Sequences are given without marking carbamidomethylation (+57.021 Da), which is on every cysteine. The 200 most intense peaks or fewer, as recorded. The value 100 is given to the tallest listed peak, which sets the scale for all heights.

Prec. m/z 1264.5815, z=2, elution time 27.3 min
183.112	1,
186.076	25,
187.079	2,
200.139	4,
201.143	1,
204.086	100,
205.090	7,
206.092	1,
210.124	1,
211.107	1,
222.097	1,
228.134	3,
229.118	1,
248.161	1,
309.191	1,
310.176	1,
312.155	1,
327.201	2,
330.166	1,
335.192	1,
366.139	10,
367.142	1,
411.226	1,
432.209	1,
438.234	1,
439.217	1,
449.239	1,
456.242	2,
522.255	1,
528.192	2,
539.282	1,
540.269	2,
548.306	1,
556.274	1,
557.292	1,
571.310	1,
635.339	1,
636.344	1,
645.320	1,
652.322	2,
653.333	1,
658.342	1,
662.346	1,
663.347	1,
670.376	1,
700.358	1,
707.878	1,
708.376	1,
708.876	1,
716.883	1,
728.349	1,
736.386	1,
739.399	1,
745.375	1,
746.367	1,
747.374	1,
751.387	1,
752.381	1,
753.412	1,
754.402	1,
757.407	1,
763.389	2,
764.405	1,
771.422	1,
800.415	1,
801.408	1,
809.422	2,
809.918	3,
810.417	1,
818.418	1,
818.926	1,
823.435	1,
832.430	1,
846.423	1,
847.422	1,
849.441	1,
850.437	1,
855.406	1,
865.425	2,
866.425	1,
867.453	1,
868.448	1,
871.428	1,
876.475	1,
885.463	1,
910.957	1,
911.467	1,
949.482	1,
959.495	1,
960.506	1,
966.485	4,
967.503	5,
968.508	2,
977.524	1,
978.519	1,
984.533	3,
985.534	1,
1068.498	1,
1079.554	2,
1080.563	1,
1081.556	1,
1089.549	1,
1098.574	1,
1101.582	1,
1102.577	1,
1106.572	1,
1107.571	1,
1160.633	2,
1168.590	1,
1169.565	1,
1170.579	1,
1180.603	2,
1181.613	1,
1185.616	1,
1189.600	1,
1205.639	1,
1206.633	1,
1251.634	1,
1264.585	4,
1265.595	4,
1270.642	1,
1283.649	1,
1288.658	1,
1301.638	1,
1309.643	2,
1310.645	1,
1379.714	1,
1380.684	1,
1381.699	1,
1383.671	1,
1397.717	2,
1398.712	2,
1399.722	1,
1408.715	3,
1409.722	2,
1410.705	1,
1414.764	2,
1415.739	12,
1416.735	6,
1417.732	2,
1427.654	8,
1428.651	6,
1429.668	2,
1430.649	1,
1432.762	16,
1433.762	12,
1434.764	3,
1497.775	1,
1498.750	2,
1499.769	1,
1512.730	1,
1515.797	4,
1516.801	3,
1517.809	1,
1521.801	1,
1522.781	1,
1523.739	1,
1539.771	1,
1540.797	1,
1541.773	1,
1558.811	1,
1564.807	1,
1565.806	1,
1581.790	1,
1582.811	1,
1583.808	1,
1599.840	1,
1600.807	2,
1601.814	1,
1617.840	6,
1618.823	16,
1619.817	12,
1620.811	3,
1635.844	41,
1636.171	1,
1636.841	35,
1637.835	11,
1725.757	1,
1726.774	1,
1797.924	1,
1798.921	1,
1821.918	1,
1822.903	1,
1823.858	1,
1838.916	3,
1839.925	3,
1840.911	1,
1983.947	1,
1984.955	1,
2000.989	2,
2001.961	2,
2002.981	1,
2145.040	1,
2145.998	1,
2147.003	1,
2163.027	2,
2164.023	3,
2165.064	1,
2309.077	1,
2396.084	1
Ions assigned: 186.076: HexNAc-H2O oxonium, 187.079: HexNAc-H2O oxonium isotope, 200.139: a2, 201.143: a2 isotope, 204.086: HexNAc oxonium, 205.090: HexNAc oxonium isotope, 206.092: HexNAc oxonium 2nd isotope, 210.124: b2-H2O, 211.107: VE-H2O internal, 228.134: b2, 229.118: VE internal, 310.176: b3-NH3, 312.155: VET-H2O internal, 327.201: b3, 330.166: VET internal, 366.139: HexHexNAc oxonium, 367.142: HexHexNAc oxonium isotope, 449.239: y4, 456.242: b4, 528.192: Hex2HexNAc oxonium, 540.269: b5-NH3, 557.292: b5, 662.346: y6, 663.347: y6 isotope, 670.376: b6, 753.412: b7-H2O, 754.402: b7-NH3, 763.389: y7, 867.453: b8-H2O, 885.463: b8, 967.503: b9-NH3, 968.508: b9-NH3 isotope, 977.524: y9, 978.519: y9 isotope, 984.533: b9, 985.534: b9 isotope, 1205.639: y11, 1206.633: y11 isotope, 1264.585: precursor++, 1432.762: Y0, 1433.762: Y0 isotope, 1434.764: Y0 2nd isotope, 1635.844: Y1, 1636.841: Y1 isotope, 1637.835: Y1 2nd isotope, 1838.916: Y2, 1839.925: Y2 isotope, 2000.989: Y3, 2163.027: Y4, 2164.023: Y4 isotope
Peptide: QVVETLTNVN[Glycan:HexNAc3Hex3]STK
Assignment confidence: fairly high
Lower-ranked matches: none
Error: -2.0 ppm
Share of listed intensity explained: 63%
Protein match: Uncharacterized protein (PTTT1_LOCUS30580, A0A8J9X5B4)
Location: 104-116
Organism: Phaeodactylum tricornutum
Observed mass: 2527.148 Da

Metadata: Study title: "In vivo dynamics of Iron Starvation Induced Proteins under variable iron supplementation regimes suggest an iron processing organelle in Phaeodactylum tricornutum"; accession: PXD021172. Taxon: Phaeodactylum tricornutum. Proteolytic enzyme: trypsin. MS/MS acquired on Q Exactive Plus.